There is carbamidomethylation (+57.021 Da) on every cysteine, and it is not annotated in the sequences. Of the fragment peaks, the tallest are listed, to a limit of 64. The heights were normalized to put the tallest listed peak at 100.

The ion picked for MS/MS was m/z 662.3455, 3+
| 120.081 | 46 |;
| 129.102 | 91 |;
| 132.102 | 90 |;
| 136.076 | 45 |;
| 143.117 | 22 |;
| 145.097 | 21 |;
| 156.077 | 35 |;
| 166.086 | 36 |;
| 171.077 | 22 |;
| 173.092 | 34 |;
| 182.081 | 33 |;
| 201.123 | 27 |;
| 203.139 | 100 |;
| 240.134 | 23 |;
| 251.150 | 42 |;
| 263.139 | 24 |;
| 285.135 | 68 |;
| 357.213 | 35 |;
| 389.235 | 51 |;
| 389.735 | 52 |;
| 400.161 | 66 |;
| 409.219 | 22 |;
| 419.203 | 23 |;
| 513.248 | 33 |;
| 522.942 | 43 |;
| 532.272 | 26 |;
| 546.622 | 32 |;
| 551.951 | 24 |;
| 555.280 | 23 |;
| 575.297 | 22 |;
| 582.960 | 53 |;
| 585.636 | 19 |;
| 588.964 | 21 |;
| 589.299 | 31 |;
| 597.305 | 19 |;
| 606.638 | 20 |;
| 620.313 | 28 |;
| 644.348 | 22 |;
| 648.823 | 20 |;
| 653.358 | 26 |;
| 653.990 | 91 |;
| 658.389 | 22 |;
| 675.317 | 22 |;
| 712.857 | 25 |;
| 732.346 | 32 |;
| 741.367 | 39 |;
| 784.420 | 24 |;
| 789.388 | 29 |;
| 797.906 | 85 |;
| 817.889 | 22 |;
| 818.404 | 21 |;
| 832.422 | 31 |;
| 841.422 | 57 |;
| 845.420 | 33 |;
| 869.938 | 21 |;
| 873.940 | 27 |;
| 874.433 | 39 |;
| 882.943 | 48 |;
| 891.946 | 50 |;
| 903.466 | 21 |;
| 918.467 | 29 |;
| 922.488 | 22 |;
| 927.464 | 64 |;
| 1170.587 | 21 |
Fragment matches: 120.08: F immonium | 132.10: y1 | 203.14: y2 | 575.30: b11-H2O++ | 648.82: b12++ | 675.32: b6 | 712.86: b13++ | 732.35: b7 | 741.37: b14++ | 789.39: b15-NH3++ | 797.91: b15++ | 832.42: b16-H2O++ | 841.42: b16++ | 845.42: b8 | 882.94: b17-H2O++ | 891.95: b17++ | 918.47: b18-H2O++ | 927.46: b18++
Candidate sequences:
* GFREGQGLGKHEQGLSTAL (confidence 99%)
PTMs: none | Calculated mass: 1984.0126 Da | Mass error: +1.0 ppm | Bond coverage: 10 of 18 | Species: Homo sapiens

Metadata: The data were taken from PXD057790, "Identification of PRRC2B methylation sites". The material is from Homo sapiens. Sample conditions: strain: HEK 293T; extract: chymotrypsin digest. Digest: chymotrypsin. The instrument was Q Exactive, and the fragmentation method was HCD.